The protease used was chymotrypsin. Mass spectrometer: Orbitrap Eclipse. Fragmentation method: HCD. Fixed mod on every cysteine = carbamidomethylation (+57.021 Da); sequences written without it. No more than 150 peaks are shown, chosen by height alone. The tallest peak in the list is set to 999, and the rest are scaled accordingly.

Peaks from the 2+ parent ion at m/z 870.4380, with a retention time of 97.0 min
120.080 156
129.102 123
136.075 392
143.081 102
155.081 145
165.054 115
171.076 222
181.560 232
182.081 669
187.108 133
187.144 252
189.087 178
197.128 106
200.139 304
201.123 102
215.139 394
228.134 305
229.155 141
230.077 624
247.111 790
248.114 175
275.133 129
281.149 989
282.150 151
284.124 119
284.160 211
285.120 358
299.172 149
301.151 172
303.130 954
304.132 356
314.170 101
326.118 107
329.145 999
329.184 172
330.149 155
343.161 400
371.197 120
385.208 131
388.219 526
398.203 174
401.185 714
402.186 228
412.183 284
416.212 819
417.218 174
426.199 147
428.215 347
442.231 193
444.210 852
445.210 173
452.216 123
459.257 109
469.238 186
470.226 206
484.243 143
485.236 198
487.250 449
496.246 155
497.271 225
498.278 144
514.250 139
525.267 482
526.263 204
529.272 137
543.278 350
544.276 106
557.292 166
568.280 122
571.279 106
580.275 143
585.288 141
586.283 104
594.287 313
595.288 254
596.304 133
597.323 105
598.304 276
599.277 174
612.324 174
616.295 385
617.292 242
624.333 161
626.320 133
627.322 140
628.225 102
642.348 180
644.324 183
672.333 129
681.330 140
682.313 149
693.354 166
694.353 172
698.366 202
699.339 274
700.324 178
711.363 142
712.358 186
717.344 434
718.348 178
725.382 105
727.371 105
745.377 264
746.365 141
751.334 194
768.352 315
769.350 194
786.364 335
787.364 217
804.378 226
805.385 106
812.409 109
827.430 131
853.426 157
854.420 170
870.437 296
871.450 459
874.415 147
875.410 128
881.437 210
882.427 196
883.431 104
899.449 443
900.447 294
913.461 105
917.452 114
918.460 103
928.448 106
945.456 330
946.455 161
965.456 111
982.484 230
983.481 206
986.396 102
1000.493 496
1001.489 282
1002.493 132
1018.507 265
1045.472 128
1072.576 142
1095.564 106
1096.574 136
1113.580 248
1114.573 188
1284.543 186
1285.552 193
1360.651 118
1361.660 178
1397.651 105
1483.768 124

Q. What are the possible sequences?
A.
* STNIAETSITINDVVY [confident, 99%]

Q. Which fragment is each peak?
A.
m/z 136.075: imm Y
m/z 171.076: b2-H2O
m/z 182.081: y1
m/z 189.087: b2
m/z 275.133: a3
m/z 281.149: y2
m/z 282.150: y2 iso1
m/z 285.120: b3-H2O
m/z 299.172: int NIA
m/z 303.130: b3
m/z 304.132: b3 iso1
m/z 314.170: int IAE
m/z 329.145: int NDV
m/z 329.184: int TNI
m/z 330.149: int NDV iso1
m/z 343.161: int IND
m/z 388.219: a4
m/z 398.203: b4-H2O
m/z 416.212: b4
m/z 417.218: b4 iso1
m/z 428.215: int NIAE
m/z 442.231: int INDV
m/z 444.210: int TIND
m/z 445.210: int TIND iso1
m/z 459.257: a5
m/z 469.238: b5-H2O
m/z 470.226: b5-NH3
m/z 487.250: b5
m/z 616.295: b6
m/z 699.339: b7-H2O
m/z 700.324: b7-NH3
m/z 717.344: b7
m/z 718.348: b7 iso1
m/z 786.364: b8-H2O
m/z 787.364: b8-H2O iso1
m/z 804.378: b8
m/z 805.385: b8 iso1
m/z 870.437: parent++
m/z 899.449: b9-H2O
m/z 900.447: b9-H2O iso1
m/z 917.452: b9
m/z 918.460: b9 iso1
m/z 1000.493: b10-H2O
m/z 1001.489: b10-H2O iso1
m/z 1002.493: b10-H2O iso2
m/z 1018.507: b10
m/z 1113.580: b11-H2O
m/z 1114.573: b11-H2O iso1
m/z 1360.651: b13
m/z 1361.660: b13 iso1

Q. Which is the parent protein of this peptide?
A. ATP-dependent RNA helicase A (DHX9, Q08211), residues 712 to 727.